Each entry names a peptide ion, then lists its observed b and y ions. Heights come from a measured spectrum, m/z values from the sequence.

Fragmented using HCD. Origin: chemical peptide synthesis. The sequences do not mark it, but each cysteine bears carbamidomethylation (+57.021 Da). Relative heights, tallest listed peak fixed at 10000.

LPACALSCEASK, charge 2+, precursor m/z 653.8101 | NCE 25
147.113   400 [y1+]
211.144   900 [b2+]
234.145   500 [y2+]
282.181   600 [b3+]
305.182   400 [y3+]
434.225   100 [y4+]
442.212   600 [b4+]
513.249   900 [b5+]
548.742   300 [y10++]
594.255   400 [y5+]
597.268   10000 [y11++]
626.333   500 [b6+]
681.287   1500 [y6+]
794.371   1300 [y7+]
865.408   1500 [y8+]
1002.438   300 [b9+]
1025.439   1600 [y9+]
1073.475   300 [b10+]
1096.476   2000 [y10+]
1160.507   100 [b11+]
1193.529   400 [y11+]

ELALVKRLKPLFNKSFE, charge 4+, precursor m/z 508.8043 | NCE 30
148.060   2200 [y1+]
243.134   300 [b2+]
295.129   800 [y2+]
386.187   200 [y6++]
491.256   1200 [y8++]
502.965   1300 [y12+++]
508.320   100 [b13+++]
510.256   600 [y4+]
535.987   4500 [y13+++]
573.682   3899 [y14+++]
597.361   10000 [y15+++]
624.299   1500 [y5+]
629.052   300 [b16+++]
635.056   700 [y16+++]
704.956   400 [b12++]
753.943   400 [y12++]
761.977   300 [b13++]
771.367   1100 [y6+]
803.477   400 [y13++]
884.451   100 [y7+]
981.504   400 [y8+]

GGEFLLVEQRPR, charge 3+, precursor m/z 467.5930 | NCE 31
115.050   1400 [b2+]
175.119   400 [y1+]
244.093   1600 [b3+]
272.172   500 [y2+]
278.669   1200 [y4++]
343.191   700 [y5++]
391.161   300 [b4+]
392.725   3201 [y6++]
449.267   8301 [y7++]
504.245   200 [b5+]
505.809   8398 [y8++]
556.331   300 [y4+]
579.343   10000 [y9++]
643.864   1700 [y10++]
685.374   300 [y5+]
784.442   200 [y6+]
897.526   100 [y7+]

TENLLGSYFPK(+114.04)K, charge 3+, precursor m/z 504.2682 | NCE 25
147.113   200 [y1+]
231.098   1700 [b2+]
243.655   1500 [y3++]
317.190   1200 [y4++]
345.140   900 [b3+]
389.251   300 [y2+]
398.721   200 [y5++]
442.237   300 [y6++]
458.225   1200 [b4+]
470.748   300 [y7++]
486.303   10000 [y3+]
527.290   500 [y8++]
571.309   500 [b5+]
583.832   400 [y9++]
628.330   400 [b6+]
633.372   3201 [y4+]
640.854   400 [y10++]
705.375   100 [y11++]
715.362   900 [b7+]
796.435   900 [y5+]
878.425   700 [b8+]
883.467   500 [y6+]
940.489   1801 [y7+]
1053.573   500 [y8+]

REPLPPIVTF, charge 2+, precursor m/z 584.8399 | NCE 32
166.086   5000 [y1+]
267.134   6499 [y2+]
297.174   2200 [b5++]
345.700   6001 [b6++]
383.204   300 [b3+]
402.242   1100 [b7++]
451.777   700 [b8++]
496.288   2800 [b4+]
502.300   1000 [b9++]
593.341   3899 [b5+]
673.392   600 [y6+]
803.477   10000 [b7+]
902.546   7002 [b8+]
1003.594   600 [b9+]

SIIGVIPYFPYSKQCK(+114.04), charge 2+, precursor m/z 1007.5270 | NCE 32
201.123   1400 [b2+]
314.207   700 [b3+]
371.229   3701 [b4+]
470.297   2600 [b5+]
583.381   300 [b6+]
586.282   400 [y8++]
677.340   900 [y4+]
716.340   800 [y10++]
764.372   1801 [y5+]
772.882   400 [y11++]
927.435   400 [y6+]
1024.488   7402 [y7+]
1171.556   2500 [y8+]
1334.620   600 [y9+]
1431.673   10000 [y10+]
1544.757   1300 [y11+]
1700.846   300 [y13+]